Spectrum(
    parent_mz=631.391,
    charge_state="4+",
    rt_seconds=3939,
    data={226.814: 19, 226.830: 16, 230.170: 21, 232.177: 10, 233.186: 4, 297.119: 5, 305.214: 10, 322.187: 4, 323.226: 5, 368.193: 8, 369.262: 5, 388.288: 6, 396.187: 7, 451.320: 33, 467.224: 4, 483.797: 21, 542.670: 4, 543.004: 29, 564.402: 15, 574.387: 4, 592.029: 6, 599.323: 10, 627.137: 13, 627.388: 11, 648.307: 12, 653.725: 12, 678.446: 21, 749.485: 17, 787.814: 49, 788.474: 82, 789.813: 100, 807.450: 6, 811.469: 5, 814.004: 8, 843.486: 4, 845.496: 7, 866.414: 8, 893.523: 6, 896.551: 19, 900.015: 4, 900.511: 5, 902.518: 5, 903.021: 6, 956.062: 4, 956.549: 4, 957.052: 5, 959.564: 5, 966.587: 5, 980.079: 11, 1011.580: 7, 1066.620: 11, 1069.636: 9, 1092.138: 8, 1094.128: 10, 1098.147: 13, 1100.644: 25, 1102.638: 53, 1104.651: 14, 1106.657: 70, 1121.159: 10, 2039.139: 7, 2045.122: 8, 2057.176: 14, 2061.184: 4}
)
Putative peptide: [+304.2071]-K[+304.2071]GGDIK[+304.2071]DFANLK[+304.2071]
Match confidence: near certain
Elemental formula: C90[13C]28H196N20[15N]8O30
Theoretical neutral mass: 2521.5374 Da
Intensity explained: 26%
Cleavages seen: 8 of 11
Order not fixed by the main ion series: G2-D4, I5-K6
Annotation:
305.214: cleaved tag
369.262: b1++
451.320: y1
483.797: b4++
543.004: b7+++
564.402: y2
592.029: b8+++
627.137: p-NH3++++
627.388: p-NH3++++ 13C
653.725: b10+++
678.446: y3
749.485: y4
814.004: b7++
893.523: y11++
896.551: y5
966.587: b4
980.079: b10++
1011.580: y6

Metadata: Cleavage enzyme: trypsin. Data acquired on Orbitrap Fusion Lumos.